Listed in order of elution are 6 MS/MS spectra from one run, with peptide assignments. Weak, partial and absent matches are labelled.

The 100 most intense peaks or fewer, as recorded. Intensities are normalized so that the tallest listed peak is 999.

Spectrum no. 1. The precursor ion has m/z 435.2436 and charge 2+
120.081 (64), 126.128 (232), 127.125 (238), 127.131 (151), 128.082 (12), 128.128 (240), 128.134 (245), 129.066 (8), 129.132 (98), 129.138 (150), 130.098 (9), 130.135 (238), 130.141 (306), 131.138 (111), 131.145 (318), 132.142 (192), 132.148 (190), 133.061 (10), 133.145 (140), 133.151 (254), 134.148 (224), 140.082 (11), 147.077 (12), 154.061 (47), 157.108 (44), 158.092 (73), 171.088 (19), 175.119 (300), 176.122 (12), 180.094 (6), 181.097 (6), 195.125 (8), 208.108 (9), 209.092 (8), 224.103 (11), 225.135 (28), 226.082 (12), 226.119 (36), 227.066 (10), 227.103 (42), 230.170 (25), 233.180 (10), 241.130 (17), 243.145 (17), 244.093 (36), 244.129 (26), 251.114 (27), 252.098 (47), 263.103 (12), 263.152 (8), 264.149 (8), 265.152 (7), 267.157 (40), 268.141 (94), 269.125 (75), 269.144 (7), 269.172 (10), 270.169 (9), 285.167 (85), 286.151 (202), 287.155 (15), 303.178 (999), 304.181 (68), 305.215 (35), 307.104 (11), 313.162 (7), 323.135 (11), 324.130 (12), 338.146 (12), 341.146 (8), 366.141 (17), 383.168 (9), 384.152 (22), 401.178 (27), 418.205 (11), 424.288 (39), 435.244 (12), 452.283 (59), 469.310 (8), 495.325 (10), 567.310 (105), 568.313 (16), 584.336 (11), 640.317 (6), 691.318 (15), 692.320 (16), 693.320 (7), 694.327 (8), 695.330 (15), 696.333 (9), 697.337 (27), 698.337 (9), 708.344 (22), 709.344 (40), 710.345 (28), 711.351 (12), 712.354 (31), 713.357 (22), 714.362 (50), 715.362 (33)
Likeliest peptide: no reliable match
Neutral mass: 868.473 Da

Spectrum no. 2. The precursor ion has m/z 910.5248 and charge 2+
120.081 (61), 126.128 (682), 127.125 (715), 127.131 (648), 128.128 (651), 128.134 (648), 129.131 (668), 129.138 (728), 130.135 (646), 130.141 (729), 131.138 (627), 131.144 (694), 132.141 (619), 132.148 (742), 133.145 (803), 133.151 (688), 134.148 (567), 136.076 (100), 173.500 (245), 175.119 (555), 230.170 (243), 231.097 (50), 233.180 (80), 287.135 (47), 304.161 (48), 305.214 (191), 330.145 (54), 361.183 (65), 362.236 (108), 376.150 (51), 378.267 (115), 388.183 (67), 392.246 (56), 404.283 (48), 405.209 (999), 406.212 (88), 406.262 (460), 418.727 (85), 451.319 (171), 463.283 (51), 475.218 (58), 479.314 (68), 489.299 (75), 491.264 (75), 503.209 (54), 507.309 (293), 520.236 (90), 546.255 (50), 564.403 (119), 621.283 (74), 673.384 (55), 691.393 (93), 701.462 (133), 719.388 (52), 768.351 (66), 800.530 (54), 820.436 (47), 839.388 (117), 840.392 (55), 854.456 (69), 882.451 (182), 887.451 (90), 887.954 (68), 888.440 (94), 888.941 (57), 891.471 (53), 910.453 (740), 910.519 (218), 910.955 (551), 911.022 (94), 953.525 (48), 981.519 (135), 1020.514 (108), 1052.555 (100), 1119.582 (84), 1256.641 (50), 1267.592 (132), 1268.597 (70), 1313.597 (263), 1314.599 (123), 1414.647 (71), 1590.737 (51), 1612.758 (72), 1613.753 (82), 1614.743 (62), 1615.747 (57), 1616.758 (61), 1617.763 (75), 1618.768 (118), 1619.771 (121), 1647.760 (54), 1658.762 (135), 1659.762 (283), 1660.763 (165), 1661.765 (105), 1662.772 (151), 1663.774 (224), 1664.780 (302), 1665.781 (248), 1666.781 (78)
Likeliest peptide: (+304.21)-SLADEAEVHLK(+304.21), probability 85%; or other, probability 15%
Elemental formula: C68[13C]14H136N16[15N]4O25
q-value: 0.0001
Protein match: Growth arrest-specific protein 7 (Gas7, O55148)
Neutral mass: 1819.035 Da
Ions assigned: 451.32 = y1 | 564.40 = y2 | 701.46 = y3 | 800.53 = y4 | 392.25 = b1 | 691.39 = b4 | 820.44 = b5 | 891.47 = b6 | 1020.51 = b7 | 1119.58 = b8 | 1256.64 = b9 | 673.38 = b4-H2O | 910.52 = p^2 | 305.21 = whole tag | 126.13 = reporter | 127.13 = reporter | 127.13 = reporter | 128.13 = reporter | 128.13 = reporter | 129.13 = reporter | 129.14 = reporter | 130.14 = reporter | 130.14 = reporter | 131.14 = reporter | 131.14 = reporter | 132.14 = reporter | 132.15 = reporter | 133.15 = reporter | 133.15 = reporter | 134.15 = reporter | 911.02 = p^2 isotope

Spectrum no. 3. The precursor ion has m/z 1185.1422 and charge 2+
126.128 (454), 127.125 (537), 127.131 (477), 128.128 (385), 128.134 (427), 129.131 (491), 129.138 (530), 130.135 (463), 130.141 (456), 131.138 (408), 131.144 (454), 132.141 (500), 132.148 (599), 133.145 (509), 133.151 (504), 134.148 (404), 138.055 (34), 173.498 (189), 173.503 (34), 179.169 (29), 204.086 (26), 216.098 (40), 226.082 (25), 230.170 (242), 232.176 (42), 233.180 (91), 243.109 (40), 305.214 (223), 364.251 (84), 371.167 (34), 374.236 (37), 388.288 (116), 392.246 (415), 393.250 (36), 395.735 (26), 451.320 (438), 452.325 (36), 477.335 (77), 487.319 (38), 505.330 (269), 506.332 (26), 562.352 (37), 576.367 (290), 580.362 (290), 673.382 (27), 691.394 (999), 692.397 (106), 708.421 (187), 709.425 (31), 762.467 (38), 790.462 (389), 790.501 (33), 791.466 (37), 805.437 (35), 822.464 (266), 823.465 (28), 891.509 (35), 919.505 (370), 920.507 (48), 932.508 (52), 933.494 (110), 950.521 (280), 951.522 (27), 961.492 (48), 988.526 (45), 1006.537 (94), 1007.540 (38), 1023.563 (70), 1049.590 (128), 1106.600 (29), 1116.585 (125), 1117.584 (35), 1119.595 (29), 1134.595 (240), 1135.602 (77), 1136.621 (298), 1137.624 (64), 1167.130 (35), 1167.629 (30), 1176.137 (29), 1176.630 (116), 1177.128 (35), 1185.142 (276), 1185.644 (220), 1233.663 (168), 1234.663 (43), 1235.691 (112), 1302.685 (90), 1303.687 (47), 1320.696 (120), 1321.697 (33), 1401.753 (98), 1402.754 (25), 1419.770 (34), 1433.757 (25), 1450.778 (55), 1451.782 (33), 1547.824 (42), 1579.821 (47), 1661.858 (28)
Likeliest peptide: (+304.21)-SLADVESQVSVQNQEK(+304.21), probability 99%
Elemental formula: C88[13C]14H171N23[15N]4O36
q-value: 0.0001
Protein match: Golgin B1 (Golgb1, G3V6A8)
Neutral mass: 2368.270 Da
Ions assigned: 451.32 = y1 | 580.36 = y2 | 708.42 = y3 | 822.46 = y4 | 950.52 = y5 | 1049.59 = y6 | 1136.62 = y7 | 1235.69 = y8 | 1450.78 = y10 | 1579.82 = y11 | 392.25 = b1 | 505.33 = b2 | 576.37 = b3 | 691.39 = b4 | 790.46 = b5 | 919.51 = b6 | 1006.54 = b7 | 1134.60 = b8 | 1233.66 = b9 | 1320.70 = b10 | 1419.77 = b11 | 1547.82 = b12 | 1661.86 = b13 | 562.35 = y2-H2O | 805.44 = y4-NH3 | 932.51 = y5-H2O | 933.49 = y5-NH3 | 1119.60 = y7-NH3 | 1433.76 = y10-NH3 | 487.32 = b2-H2O | 673.38 = b4-H2O | 988.53 = b7-H2O | 1116.59 = b8-H2O | 1302.69 = b10-H2O | 1401.75 = b11-H2O | 364.25 = a1 | 477.34 = a2 | 762.47 = a5 | 891.51 = a6 | 1106.60 = a8 | 1176.14 = p-H2O^2 | 1176.63 = p-NH3^2 | 1185.14 = p^2 | 216.10 = internal SQ | 243.11 = internal QN | 371.17 = internal QNQ | 305.21 = whole tag | 126.13 = reporter | 127.13 = reporter | 127.13 = reporter | 128.13 = reporter | 128.13 = reporter | 129.13 = reporter | 129.14 = reporter | 130.14 = reporter | 130.14 = reporter | 131.14 = reporter | 131.14 = reporter | 132.14 = reporter | 132.15 = reporter | 133.15 = reporter | 133.15 = reporter | 134.15 = reporter | 393.25 = b1 isotope | 452.33 = y1 isotope | 506.33 = b2 isotope | 692.40 = b4 isotope | 709.43 = y3 isotope | 791.47 = b5 isotope | 823.47 = y4 isotope | 920.51 = b6 isotope | 951.52 = y5 isotope | 1007.54 = b7 isotope | 1117.58 = b8-H2O isotope | 1135.60 = b8 isotope | 1137.62 = y7 isotope | 1177.13 = p-NH3^2 isotope | 1185.64 = p^2 isotope | 1234.66 = b9 isotope | 1303.69 = b10-H2O isotope | 1321.70 = b10 isotope | 1402.75 = b11-H2O isotope | 1451.78 = y10 isotope

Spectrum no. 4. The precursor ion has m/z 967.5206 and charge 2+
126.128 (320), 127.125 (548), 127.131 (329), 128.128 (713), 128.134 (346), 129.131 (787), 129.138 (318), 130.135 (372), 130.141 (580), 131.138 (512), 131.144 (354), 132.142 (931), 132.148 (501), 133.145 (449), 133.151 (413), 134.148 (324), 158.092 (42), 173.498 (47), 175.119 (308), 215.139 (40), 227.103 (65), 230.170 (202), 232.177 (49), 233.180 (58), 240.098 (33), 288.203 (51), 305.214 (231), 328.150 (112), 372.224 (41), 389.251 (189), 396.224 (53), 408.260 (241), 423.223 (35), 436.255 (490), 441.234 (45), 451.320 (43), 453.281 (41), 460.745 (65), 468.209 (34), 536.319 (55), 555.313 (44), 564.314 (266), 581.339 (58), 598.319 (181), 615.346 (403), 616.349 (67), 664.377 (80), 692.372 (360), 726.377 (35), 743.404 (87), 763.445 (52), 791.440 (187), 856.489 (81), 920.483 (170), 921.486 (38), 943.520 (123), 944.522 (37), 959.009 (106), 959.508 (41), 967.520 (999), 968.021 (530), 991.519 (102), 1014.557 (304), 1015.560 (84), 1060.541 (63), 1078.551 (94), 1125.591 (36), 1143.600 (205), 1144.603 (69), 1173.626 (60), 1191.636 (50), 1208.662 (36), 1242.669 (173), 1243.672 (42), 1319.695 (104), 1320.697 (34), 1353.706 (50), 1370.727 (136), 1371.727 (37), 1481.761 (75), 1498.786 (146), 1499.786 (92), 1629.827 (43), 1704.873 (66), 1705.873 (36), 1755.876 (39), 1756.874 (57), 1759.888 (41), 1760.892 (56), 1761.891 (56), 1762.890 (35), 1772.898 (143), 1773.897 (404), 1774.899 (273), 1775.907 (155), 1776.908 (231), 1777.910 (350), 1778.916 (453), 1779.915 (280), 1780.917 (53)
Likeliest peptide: (+304.21)-MQQVEASLQPETLR, probability 99%
Elemental formula: C76[13C]7H141N21[15N]2O27S
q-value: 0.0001
Neutral mass: 1933.027 Da
Ions assigned: 175.12 = y1 | 288.20 = y2 | 389.25 = y3 | 615.35 = y5 | 743.40 = y6 | 856.49 = y7 | 943.52 = y8 | 1014.56 = y9 | 1143.60 = y10 | 1242.67 = y11 | 1370.73 = y12 | 1498.79 = y13 | 436.26 = b1 | 564.31 = b2 | 692.37 = b3 | 791.44 = b4 | 920.48 = b5 | 991.52 = b6 | 1078.55 = b7 | 1191.64 = b8 | 1319.70 = b9 | 158.09 = y1-NH3 | 372.22 = y3-NH3 | 598.32 = y5-NH3 | 726.38 = y6-NH3 | 1125.59 = y10-H2O | 1353.71 = y12-NH3 | 1481.76 = y13-NH3 | 1060.54 = b7-H2O | 1173.63 = b8-H2O | 408.26 = a1 | 536.32 = a2 | 664.38 = a3 | 763.45 = a4 | 959.01 = p-NH3^2 | 967.52 = p^2 | 215.14 = internal TL | 227.10 = internal PE | 328.15 = internal PET | 441.23 = internal PETL | 305.21 = whole tag | 126.13 = reporter | 127.13 = reporter | 127.13 = reporter | 128.13 = reporter | 128.13 = reporter | 129.13 = reporter | 129.14 = reporter | 130.14 = reporter | 130.14 = reporter | 131.14 = reporter | 131.14 = reporter | 132.14 = reporter | 132.15 = reporter | 133.15 = reporter | 133.15 = reporter | 134.15 = reporter | 616.35 = y5 isotope | 921.49 = b5 isotope | 944.52 = y8 isotope | 959.51 = p-NH3^2 isotope | 968.02 = p^2 isotope | 1015.56 = y9 isotope | 1144.60 = y10 isotope | 1243.67 = y11 isotope | 1320.70 = b9 isotope | 1371.73 = y12 isotope | 1499.79 = y13 isotope

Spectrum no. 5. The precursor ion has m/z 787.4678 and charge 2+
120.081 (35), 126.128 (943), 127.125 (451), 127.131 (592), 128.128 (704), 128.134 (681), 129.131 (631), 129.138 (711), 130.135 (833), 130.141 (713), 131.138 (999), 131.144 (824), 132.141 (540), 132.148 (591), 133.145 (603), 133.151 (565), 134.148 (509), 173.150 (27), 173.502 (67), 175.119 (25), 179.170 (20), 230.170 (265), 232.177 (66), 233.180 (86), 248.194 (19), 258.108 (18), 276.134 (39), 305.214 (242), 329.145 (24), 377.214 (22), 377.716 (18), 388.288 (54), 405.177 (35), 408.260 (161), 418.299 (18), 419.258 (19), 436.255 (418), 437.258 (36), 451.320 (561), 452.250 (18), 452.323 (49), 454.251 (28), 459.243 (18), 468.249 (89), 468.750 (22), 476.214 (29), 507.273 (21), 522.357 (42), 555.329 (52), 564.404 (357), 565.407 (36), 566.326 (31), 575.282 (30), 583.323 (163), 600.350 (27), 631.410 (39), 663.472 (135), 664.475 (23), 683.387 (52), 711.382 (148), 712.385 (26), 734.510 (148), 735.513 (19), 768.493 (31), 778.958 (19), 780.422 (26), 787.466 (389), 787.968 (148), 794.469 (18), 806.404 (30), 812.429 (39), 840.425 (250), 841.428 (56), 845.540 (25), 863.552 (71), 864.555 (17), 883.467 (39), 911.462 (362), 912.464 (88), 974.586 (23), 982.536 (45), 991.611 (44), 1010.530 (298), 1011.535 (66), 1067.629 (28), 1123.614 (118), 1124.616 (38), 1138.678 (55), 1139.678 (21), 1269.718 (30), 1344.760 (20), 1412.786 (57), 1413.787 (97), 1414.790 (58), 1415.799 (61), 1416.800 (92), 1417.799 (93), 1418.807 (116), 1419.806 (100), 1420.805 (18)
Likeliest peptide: (+304.21)-MFQEAVIK(+304.21), probability 99%
Elemental formula: C60[13C]14H122N12[15N]4O18S
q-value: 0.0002
Neutral mass: 1572.921 Da
Ions assigned: 451.32 = y1 | 564.40 = y2 | 663.47 = y3 | 734.51 = y4 | 863.55 = y5 | 991.61 = y6 | 1138.68 = y7 | 436.26 = b1 | 583.32 = b2 | 711.38 = b3 | 840.43 = b4 | 911.46 = b5 | 1010.53 = b6 | 1123.61 = b7 | 845.54 = y5-H2O | 974.59 = y6-NH3 | 408.26 = a1 | 555.33 = a2 | 683.39 = a3 | 812.43 = a4 | 883.47 = a5 | 982.54 = a6 | 778.96 = p-NH3^2 | 787.47 = p^2 | 258.11 = internal QE | 276.13 = internal FQ | 329.15 = internal QEA | 405.18 = internal FQE | 476.21 = internal FQEA | 120.08 = immonium F | 305.21 = whole tag | 126.13 = reporter | 127.13 = reporter | 127.13 = reporter | 128.13 = reporter | 128.13 = reporter | 129.13 = reporter | 129.14 = reporter | 130.14 = reporter | 130.14 = reporter | 131.14 = reporter | 131.14 = reporter | 132.14 = reporter | 132.15 = reporter | 133.15 = reporter | 133.15 = reporter | 134.15 = reporter | 437.26 = b1 isotope | 452.32 = y1 isotope | 565.41 = y2 isotope | 664.48 = y3 isotope | 712.39 = b3 isotope | 735.51 = y4 isotope | 787.97 = p^2 isotope | 841.43 = b4 isotope | 864.56 = y5 isotope | 912.46 = b5 isotope | 1011.54 = b6 isotope | 1124.62 = b7 isotope | 1139.68 = y7 isotope

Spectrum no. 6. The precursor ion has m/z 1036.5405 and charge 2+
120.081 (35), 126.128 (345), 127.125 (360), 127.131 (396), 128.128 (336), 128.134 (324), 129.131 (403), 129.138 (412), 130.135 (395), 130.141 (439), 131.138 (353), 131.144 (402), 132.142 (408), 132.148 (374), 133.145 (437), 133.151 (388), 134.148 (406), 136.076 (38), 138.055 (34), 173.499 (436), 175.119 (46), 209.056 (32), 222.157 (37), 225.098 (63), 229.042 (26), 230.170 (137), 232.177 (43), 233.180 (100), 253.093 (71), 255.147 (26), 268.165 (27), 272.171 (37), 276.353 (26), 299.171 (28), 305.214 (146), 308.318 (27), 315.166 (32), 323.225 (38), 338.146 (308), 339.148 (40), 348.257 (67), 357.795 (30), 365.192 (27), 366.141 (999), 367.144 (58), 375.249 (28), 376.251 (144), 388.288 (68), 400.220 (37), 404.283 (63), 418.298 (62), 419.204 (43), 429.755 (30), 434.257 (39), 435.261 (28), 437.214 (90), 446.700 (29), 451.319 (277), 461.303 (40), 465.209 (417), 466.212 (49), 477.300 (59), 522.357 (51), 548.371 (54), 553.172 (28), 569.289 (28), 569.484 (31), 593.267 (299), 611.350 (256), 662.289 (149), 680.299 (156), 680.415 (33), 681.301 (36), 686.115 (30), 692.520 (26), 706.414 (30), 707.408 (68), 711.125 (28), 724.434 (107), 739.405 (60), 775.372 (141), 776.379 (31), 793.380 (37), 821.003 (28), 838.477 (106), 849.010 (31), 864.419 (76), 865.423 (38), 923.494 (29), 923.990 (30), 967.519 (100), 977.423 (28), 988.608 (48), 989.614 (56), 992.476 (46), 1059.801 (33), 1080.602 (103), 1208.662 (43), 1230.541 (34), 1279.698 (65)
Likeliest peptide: (+42.01)-ADHVQSLAQLENLC(+57.02)K(+304.21), probability 99%
Elemental formula: C82[13C]7H147N23[15N]2O29S
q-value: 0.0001
Protein match: Exportin 7 (Xpo7, A0A0G2JWA3)
Neutral mass: 2071.066 Da
Ions assigned: 451.32 = y1 | 611.35 = y2 | 724.43 = y3 | 838.48 = y4 | 967.52 = y5 | 1080.60 = y6 | 1208.66 = y7 | 1279.70 = y8 | 366.14 = b3 | 465.21 = b4 | 593.27 = b5 | 680.30 = b6 | 793.38 = b7 | 864.42 = b8 | 992.48 = b9 | 707.41 = y3-NH3 | 662.29 = b6-H2O | 775.37 = b7-H2O | 338.15 = a3 | 437.21 = a4 | 225.10 = internal DH-CO | 253.09 = internal DH | 315.17 = internal VQS | 365.19 = internal HVQ | 400.22 = internal QSLA | 305.21 = whole tag | 126.13 = reporter | 127.13 = reporter | 127.13 = reporter | 128.13 = reporter | 128.13 = reporter | 129.13 = reporter | 129.14 = reporter | 130.14 = reporter | 130.14 = reporter | 131.14 = reporter | 131.14 = reporter | 132.14 = reporter | 132.15 = reporter | 133.15 = reporter | 133.15 = reporter | 134.15 = reporter | 339.15 = a3 isotope | 367.14 = b3 isotope | 466.21 = b4 isotope | 681.30 = b6 isotope | 776.38 = b7-H2O isotope | 865.42 = b8 isotope

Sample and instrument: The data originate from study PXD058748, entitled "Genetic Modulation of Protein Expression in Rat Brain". Organism(s): Rattus norvegicus. The digestion used trypsin. The instrument was Orbitrap Fusion, and the fragmentation method was HCD.